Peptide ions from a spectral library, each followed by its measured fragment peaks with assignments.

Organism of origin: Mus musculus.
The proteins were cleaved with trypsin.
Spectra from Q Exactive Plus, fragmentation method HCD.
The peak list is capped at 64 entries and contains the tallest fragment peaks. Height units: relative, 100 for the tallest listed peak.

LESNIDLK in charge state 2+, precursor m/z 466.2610
70.0660=17
72.0816=17
74.0610=4
84.0452=8 [Imm-E-H2O]
84.0815=10 [Imm-K-NH3]
86.0972=100 [Imm-L/I]
88.0400=2 [Imm-D]
97.4320=2
101.0716=4
102.0558=7 [Imm-E]
104.0536=4
110.0719=10
120.0813=14
129.0661=4
129.1026=14 [y1-H2O]
130.0868=7 [y1-NH3]
136.0761=8
143.1181=3
147.0764=4
147.1132=13 [y1]
157.1341=2
158.0924=2
159.0921=3
159.1131=2
171.1130=2
173.1291=3
175.1196=5
185.1285=2
185.1652=4
187.1448=2
197.1290=2
201.1242=3
202.0825=3 [int. SN]
210.0256=2
211.1450=2
212.1032=2
215.1394=22 [a2]
240.0983=2
243.1343=8 [b2]
244.0925=2
249.1601=2
251.1509=2
258.1441=2
260.1976=11 [y2]
315.1693=2 [int. SNI]
341.2187=9
375.2253=5 [y3]
430.1937=5 [int. SNID]
456.2734=2
460.2408=2
474.2676=2
488.3091=2 [y4]
531.3232=2
533.2928=4
545.2840=3
602.3558=2 [y5]
627.3480=3
653.3609=2
673.4280=2
682.8491=3
689.3851=19 [y6]
786.2952=2
800.4147=3 [y7-H2O]
818.4250=8 [y7]
Confidence: 0.99

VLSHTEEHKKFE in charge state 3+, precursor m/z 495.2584
110.0719=38 [Imm-H]
116.0712=13
120.0812=13 [Imm-F]
129.1027=83
131.0817=7
136.0763=7
143.0815=12
148.0611=13 [y1]
159.0766=6
173.1305=11
175.1196=21
185.1652=100 [a2]
189.4174=6
197.1032=7 [int. SH-CO]
197.1287=15
208.0717=8
213.1599=18 [b2]
214.1562=6
215.1393=14
225.0987=70 [int. SH]
225.1217=9
266.1589=6 [int. HK]
295.1292=21 [y2]
301.1304=14
326.1482=7 [int. SHT]
338.1860=7
344.6921=14 [y5^2]
395.5287=11 [y9^3]
402.1803=10
418.5366=9
423.2228=16 [y3]
424.5411=10 [y10^3]
425.2049=7
434.8649=6
462.2310=14 [y11^3]
485.2404=13
485.7446=18
486.2051=10
486.6998=7
489.2444=14
489.5881=8 [precursor-NH3^3]
524.2580=16 [y8^2]
545.7867=10
551.3211=13 [y4]
553.7783=8
562.7804=12
583.7860=13 [y9-H2O^2]
592.7874=17 [y9^2]
619.3226=7
622.8251=35
623.3190=10
625.2938=10
626.3667=9
627.2928=26 [y10-H2O^2]
636.3050=71 [y10^2]
648.8876=20
692.8455=36 [y11^2]
746.3425=7
747.3561=16
792.4414=7
817.9410=6
1023.3829=7
1047.5153=12 [y8]
1048.5149=12 [y8 M+1]
Confidence: 0.99

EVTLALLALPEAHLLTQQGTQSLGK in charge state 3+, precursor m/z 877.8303
183.1131=24
185.1287=23 [int. LA]
187.1445=22 [int. TL-CO]
201.1234=72 [a2]
204.1344=42 [y2]
211.1071=14 [b2-H2O]
215.1396=27 [int. TL]
229.1194=34 [b2]
263.1405=12
286.1407=16
286.1763=38 [int. TLA]
294.1448=25
298.1404=14 [int. PEA]
298.2127=38 [int. LAL]
312.1552=67 [b3-H2O]
317.2189=13 [y3]
330.1671=36 [b3]
369.2522=25 [int. ALLA]
379.2352=13
381.2502=11
397.2035=12
397.2495=13
404.2513=27 [y4]
407.2281=19
415.2182=18
425.2416=55 [b4-H2O]
435.1998=12 [int. PEAH]
443.2510=17 [b4]
482.3356=15
494.3322=15
496.2763=68 [b5-H2O]
510.2927=15
514.2902=36 [b5]
528.3033=13
548.2836=19 [int. PEAHL]
583.3801=11
609.3637=38 [b6-H2O]
627.3737=29 [b6]
661.3643=20 [int. PEAHLL]
690.3804=23 [y7]
722.4387=13 [b7-H2O]
732.4051=16 [y14-H2O^2]
741.4081=11 [y14^2]
818.4332=17 [y8]
845.4662=25
845.9519=12 [y16-NH3^2]
854.4580=100 [y16^2]
911.0031=39 [y17^2]
911.4997=57 [y17^2 M+1]
946.5183=94 [y18^2]
980.6172=65
1003.0580=53 [y19^2]
1047.5374=33 [y10]
1059.6024=50 [y20^2]
1093.6864=11
1095.1194=23 [y21^2]
1160.6210=41 [y11]
1164.7350=11
1165.7395=11
1273.7162=23 [y12]
1410.7673=20 [y13]
1707.9146=60 [y16]
1708.8883=45
1709.9207=19
Confidence: 0.99

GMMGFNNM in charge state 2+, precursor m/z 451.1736
68.0505=5
70.0624=5
70.0660=56
70.0695=5
72.0816=44
84.0453=6
84.0815=11
86.0972=96
87.0562=27 [Imm-N]
88.0401=9
97.4302=5
97.4371=9
101.0714=6
102.0555=7
104.0535=95 [Imm-M]
110.0718=10
113.0715=100
120.0813=82 [Imm-F]
129.1024=12
133.0322=5
136.0759=22
147.1133=7
150.0589=27 [y1]
159.0916=5
161.0748=58 [a2]
169.1342=6
175.1196=12
177.1025=8
187.1451=5
189.0698=38 [b2]
197.1292=8
205.0973=9
212.0661=5
229.0933=9
233.1653=16
235.1444=4
241.0643=5
246.0924=6 [y2-H2O]
247.0741=4 [y2-NH3]
262.1216=6
264.1010=5 [y2]
288.2034=8
320.6956=6
326.0801=4
336.1390=6 [int. MGF]
344.0927=7
361.1192=9 [y3-NH3]
377.1381=4 [b4]
410.7156=4
446.2749=5
446.7108=13
472.1856=7
482.2298=5
530.1703=5
531.2506=5
545.2225=5
547.1988=6
548.1865=6
565.2097=6 [y5-NH3]
568.2719=7
603.2219=6
640.3823=11
665.3286=5
683.3348=4
Confidence: 0.95